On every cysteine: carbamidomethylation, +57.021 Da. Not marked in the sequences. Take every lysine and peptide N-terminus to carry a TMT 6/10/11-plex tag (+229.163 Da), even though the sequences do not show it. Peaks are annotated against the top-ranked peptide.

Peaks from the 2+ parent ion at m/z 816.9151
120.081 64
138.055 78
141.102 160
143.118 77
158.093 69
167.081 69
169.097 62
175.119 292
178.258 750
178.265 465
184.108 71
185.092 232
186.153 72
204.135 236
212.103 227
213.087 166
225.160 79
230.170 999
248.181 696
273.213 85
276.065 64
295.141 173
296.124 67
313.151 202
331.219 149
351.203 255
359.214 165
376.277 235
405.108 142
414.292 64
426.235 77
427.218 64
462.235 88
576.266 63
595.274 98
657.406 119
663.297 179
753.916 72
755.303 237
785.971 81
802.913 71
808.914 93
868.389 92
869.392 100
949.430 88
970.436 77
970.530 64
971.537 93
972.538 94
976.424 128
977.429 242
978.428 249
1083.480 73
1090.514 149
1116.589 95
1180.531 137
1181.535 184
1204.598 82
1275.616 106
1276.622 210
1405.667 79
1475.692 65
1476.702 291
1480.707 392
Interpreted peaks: y1 +R (175.119) | y5 (657.406) | y8 +PSE (970.530) | b1 +E (359.214) | b3 +CG (576.266) | b4 +S (663.297) | b7 +PSE (976.424) | y1-NH3 (158.093) | a1 (331.219) | intact tag (230.170)
Sequence: ECGSPSELLQQR (prob. 0.90)
PTMs: only the fixed ones | Molecular formula: C64[13C]4H114N19[15N]O24S | Theoretical neutral mass: 1631.8140 Da | Bond coverage: 5 of 11 | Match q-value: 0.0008 | Neutral mass: 1631.816 Da | Order not fixed by the main ion series: C2-G3, P5-E7, L8-Q11

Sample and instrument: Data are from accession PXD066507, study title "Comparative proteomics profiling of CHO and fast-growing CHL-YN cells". The sample analysed here came from Cricetulus griseus. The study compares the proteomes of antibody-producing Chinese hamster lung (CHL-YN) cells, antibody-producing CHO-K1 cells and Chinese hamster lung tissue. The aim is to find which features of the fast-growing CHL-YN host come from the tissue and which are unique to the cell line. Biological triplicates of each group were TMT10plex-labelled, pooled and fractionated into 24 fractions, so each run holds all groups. The sample: tmt channels: CHO-K1-IgG cells, CHL-YN-IgG cells, lung tissue (triplicates); fraction: 24. Digest: trypsin. Which instrument and fragmentation? Orbitrap Fusion Lumos and HCD.